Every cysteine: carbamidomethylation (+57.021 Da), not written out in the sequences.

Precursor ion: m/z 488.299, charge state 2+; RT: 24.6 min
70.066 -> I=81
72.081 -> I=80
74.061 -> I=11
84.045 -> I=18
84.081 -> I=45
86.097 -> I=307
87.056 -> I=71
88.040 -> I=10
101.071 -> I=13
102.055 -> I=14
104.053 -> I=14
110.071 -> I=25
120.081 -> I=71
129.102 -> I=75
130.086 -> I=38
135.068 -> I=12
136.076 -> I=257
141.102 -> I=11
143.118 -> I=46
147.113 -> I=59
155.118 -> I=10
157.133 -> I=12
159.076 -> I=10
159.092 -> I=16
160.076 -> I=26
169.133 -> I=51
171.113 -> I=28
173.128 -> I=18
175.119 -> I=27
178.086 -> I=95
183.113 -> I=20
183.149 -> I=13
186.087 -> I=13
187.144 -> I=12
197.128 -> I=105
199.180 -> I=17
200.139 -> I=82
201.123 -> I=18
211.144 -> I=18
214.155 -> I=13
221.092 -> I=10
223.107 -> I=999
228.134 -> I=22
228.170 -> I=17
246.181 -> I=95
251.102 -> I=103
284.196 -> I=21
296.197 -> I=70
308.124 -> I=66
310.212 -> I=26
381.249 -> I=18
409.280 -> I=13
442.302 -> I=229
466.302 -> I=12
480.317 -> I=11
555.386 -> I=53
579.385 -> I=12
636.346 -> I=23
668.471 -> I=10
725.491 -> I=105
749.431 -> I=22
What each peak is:
147.113,y1
246.181,y2
442.302,y4
555.386,y5
668.471,y6
725.491,y7
251.102,b2
308.124,b3
129.102,y1-H2O
130.086,y1-NH3
228.170,y2-H2O
223.107,a2
143.118,internal-GI-CO
169.133,internal-PV-CO
171.113,internal-GI
183.149,internal-LP-CO
197.128,internal-PV
211.144,internal-LP
221.092,internal-YG
284.196,internal-GIL
296.197,internal-PVV
310.212,internal-LPV
381.249,internal-GILP
409.280,internal-LPVV
70.066,imm. P
72.081,imm. V
84.081,imm. K-NH3
86.097,imm. L/I
136.076,imm. Y
First choice: SYGILPVVK
Estimated confidence: almost certain
Modifications: none; Molecular formula: C47H78N10O12; Monoisotopic mass: 974.5801 Da; Explained intensity: 80%; Backbone bonds with an ion: 6 of 8; Neutral mass: 974.583 Da

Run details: Proteins were cut into peptides with trypsin. The peptide ions were fragmented by HCD; the mass spectrometer was Q Exactive.